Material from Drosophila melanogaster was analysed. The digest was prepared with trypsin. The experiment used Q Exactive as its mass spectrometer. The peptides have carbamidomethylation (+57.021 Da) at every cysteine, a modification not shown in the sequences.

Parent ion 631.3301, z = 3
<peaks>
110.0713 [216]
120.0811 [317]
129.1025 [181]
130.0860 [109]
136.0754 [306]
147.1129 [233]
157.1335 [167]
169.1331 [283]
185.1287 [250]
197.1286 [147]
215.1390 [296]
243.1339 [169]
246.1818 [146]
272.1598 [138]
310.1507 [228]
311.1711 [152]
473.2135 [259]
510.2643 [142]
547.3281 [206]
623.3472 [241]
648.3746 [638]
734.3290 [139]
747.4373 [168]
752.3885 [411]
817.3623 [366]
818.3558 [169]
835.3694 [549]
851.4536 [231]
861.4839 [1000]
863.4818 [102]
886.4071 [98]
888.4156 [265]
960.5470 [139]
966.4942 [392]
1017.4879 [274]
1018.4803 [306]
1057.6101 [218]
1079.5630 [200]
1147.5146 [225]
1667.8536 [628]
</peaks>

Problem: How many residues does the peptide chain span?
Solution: A total of 17 residues.

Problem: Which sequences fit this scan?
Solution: TAHYFNTPVNVTGLMVK
Reliability: firm

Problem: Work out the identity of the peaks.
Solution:
y1 +K: 147.1129
y2 +V: 246.1818
y5 +GLM: 547.3281
y6 +T: 648.3746
y7 +V: 747.4373
y8 +N: 861.4839
y9 +V: 960.5470
y10 +P: 1057.6101
b3 +TAH: 310.1507
b4 +Y: 473.2135
b6 +FN: 734.3290
b7 +T: 835.3694
y1-18: 129.1025
y1-17: 130.0860
y15-18^2: 851.4536
b7-18: 817.3623
b7-17: 818.3558
internal PV-28: 169.1331
internal PV: 197.1286
internal TGL: 272.1598
internal PVN: 311.1711
Imm-H: 110.0713
Imm-F: 120.0811
Imm-Y: 136.0754

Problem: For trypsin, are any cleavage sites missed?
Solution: Zero missed sites.

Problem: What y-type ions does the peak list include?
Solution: y1, y2, y5, y6, y7, y8, y9 and y10.